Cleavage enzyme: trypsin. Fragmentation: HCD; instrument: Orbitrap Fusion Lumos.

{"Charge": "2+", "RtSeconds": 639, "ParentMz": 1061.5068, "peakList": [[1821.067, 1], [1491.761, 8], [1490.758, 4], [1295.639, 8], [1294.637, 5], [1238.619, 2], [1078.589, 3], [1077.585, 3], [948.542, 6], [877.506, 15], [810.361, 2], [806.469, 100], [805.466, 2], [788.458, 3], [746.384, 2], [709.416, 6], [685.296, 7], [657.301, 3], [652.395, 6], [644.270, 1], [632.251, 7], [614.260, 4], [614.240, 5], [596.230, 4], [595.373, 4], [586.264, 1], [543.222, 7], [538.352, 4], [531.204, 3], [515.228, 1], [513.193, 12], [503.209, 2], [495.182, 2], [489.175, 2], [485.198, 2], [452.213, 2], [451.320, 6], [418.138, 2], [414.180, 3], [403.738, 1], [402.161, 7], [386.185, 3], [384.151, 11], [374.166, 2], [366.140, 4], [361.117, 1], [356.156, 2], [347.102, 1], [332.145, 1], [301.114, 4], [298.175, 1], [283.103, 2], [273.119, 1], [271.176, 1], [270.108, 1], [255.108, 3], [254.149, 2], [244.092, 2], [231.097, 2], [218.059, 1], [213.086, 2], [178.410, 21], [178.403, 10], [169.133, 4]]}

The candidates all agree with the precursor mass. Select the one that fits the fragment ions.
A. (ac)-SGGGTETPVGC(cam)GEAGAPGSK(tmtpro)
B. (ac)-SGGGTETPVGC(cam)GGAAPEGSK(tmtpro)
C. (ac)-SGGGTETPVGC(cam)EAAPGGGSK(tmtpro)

(ac)-SGGGTETPVGC(cam)EAAPGGGSK(tmtpro), option C. Count the b and y ions that match: 11 for A, 11 for B and 16 for C.

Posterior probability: 99%
Peak identities: 213.09 internal TE-H2O, 218.06 internal GC(cam), 231.10 internal TE, 244.09 b(3), 254.15 internal PVG, 273.12 a(4), 283.10 b(4)-H2O, 298.18 internal TPV, 301.11 b(4), 332.15 internal TET, 347.10 internal GC(cam)E, 356.16 internal PGGGS, 361.12 internal C(cam)EA, 374.17 a(5), 384.15 b(5)-H2O, 402.16 b(5), 414.18 internal PVGC(cam), 418.14 internal GC(cam)EA, 451.32 y(1), 503.21 a(6), 513.19 b(6)-H2O, 531.20 b(6), 538.35 y(2), 543.22 internal PVGC(cam)E, 595.37 y(3), 614.24 b(7)-H2O, 614.26 internal PVGC(cam)EA, 632.25 b(7), 652.40 y(4), 709.42 y(5), 788.46 y(6)-H2O, 806.47 y(6), 810.36 b(9)-H2O, 877.51 y(7), 948.54 y(8), 1077.59 y(9), 1078.59 y(9) isotope, 1294.64 y(11), 1490.76 y(13)